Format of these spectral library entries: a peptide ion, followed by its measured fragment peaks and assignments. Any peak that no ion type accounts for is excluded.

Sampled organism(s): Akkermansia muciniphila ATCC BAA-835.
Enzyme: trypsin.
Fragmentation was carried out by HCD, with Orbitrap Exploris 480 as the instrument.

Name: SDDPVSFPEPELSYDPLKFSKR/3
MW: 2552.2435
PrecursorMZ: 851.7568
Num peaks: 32
136.076 6 immonium Y
169.133 24 internal PV-CO
175.119 14 y1
197.128 16 internal PV
199.108 6 internal PE-CO
203.066 9 b2
227.102 18 internal PE
266.150 8 internal PVS-H2O
284.160 13 internal PVS
318.093 21 b3
415.146 22 b4
486.220 6 a5
514.215 9 b5
601.247 7 b6
705.306 7 internal PELSYD
730.300 8 b7-H2O
746.058 6 y19(3+)
746.395 11 y19(3+) isotope
748.311 11 b7
790.428 79 y13(2+)
846.437 6 y14-NH3(2+)
854.951 10 y14(2+)
875.547 38 y7
903.478 100 y15(2+)
977.009 29 y16(2+)
990.576 8 y8
1020.529 36 y17(2+)
1070.062 8 y18(2+)
1070.558 13 y18(2+) isotope
1118.592 9 y19(2+)
1240.669 14 y10
1579.848 10 y13
P(correct): 99%

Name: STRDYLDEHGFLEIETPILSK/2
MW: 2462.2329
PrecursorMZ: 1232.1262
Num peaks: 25
129.102 28 y1-H2O
234.145 18 y2
347.229 34 y3
460.213 20 b4
557.366 100 y5
658.413 40 y6
782.357 31 b13(2+)
787.459 28 y7
838.899 19 b14(2+)
851.389 85 b7
900.542 20 y8
903.421 30 b15(2+)
944.940 29 b16-H2O(2+)
953.946 39 b16(2+)
954.445 50 b16(2+) isotope
980.438 36 b8
1002.471 19 b17(2+)
1059.021 42 b18(2+)
1115.562 33 b19(2+)
1116.055 55 b19(2+) isotope
1117.489 28 b9
1159.078 17 b20(2+)
1159.574 33 b20(2+) isotope
1223.604 91 precursor-NH3(2+)
1612.848 27 y14
P(correct): 99%